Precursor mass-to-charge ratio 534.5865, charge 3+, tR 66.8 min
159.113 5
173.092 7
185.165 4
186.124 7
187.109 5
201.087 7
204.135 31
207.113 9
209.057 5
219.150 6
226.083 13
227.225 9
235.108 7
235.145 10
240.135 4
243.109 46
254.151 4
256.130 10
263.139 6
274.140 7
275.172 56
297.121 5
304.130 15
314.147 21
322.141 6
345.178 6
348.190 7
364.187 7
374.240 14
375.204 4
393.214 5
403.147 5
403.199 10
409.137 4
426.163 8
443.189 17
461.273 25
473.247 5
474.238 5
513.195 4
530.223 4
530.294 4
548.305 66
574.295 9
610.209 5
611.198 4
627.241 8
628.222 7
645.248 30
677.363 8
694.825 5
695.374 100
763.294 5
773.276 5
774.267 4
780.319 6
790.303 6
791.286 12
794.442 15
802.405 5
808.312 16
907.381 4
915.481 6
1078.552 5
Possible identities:
#1 NQAESDYVFSSVAGK [high]
Error: +0.5 ppm; Backbone bonds with an ion: 12 of 14; Neutral mass: 1600.738 Da; Stretches of unproven order: N1-Q2, G14-K15
Assignments: 173.092: AE-28 internal | 186.124: y2-18 | 187.109: y2-17 | 201.087: AE internal | 204.135: y2 | 207.113: FS-28 internal | 226.083: b2-17 | 235.108: FS internal | 235.145: YV-28 internal | 243.109: b2 | 256.130: SSV-18 internal | 263.139: YV internal | 274.140: SSV internal | 275.172: y3 | 297.121: b3-17 | 304.130: FSS-18 internal | 314.147: b3 | 322.141: FSS internal | 345.178: SSVA internal | 348.190: y7^2+ | 374.240: y4 | 403.147: AESD internal | 426.163: b4-17 | 443.189: b4 | 461.273: y5 | 513.195: b5-17 | 530.223: b5 | 530.294: y6-18 | 548.305: y6 | 627.241: b6-18 | 628.222: b6-17 | 645.248: b6 | 677.363: y7-18 | 695.374: y7 | 780.319: a7 | 790.303: b7-18 | 791.286: b7-17 | 794.442: y8 | 808.312: b7 | 907.381: b8

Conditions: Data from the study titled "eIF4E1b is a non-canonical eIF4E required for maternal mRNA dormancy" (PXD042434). The sample was taken from Danio rerio. Proteins were digested with trypsin. Peptides were fragmented with HCD.